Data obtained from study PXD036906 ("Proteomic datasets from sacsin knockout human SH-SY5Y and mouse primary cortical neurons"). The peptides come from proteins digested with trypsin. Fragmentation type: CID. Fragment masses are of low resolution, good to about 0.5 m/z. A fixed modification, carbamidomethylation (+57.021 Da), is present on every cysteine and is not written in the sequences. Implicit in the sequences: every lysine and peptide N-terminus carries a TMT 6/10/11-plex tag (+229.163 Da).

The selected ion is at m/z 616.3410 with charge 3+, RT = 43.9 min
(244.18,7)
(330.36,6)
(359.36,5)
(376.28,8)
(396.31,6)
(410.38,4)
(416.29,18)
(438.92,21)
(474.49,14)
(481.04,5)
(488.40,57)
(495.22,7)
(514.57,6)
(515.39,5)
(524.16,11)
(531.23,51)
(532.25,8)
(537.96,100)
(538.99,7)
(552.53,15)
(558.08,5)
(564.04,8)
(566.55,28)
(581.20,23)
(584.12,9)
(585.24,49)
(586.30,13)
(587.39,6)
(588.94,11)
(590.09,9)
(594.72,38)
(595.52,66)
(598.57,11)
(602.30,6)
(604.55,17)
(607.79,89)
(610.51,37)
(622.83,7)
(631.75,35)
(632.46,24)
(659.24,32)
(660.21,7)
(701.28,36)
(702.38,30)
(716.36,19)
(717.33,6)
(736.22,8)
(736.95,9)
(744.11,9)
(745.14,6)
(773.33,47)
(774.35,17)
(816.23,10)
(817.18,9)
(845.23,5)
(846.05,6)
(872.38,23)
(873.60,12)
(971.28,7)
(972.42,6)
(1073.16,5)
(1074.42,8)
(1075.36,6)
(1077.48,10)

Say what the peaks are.
y4++ (330.36), y1 (376.28), b6++ (438.92), b7++ (488.40), b8++ (537.96), b9++ (566.55), b3 (585.24), b3 isotope (586.30), b10++ (594.72), parent-H2O+++ (610.51), y11-H2O++ (622.83), y11++ (631.75), y4 (659.24), y4 isotope (660.21), y5 (716.36), y5 isotope (717.33), y6 (773.33), y6 isotope (774.35), y7 (872.38), b8 (1074.42), b8 isotope (1075.36)

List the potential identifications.
EPEPHGVVGGPGEK, 99%

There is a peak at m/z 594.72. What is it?
The ion b10++ accounts for m/z 594.72: the first 10 residues (EPEPHGVVGG), charge 2+.

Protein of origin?
N-acetylgalactosaminyltransferase 7 (Galnt7, Q80VA0), residues 139 to 152.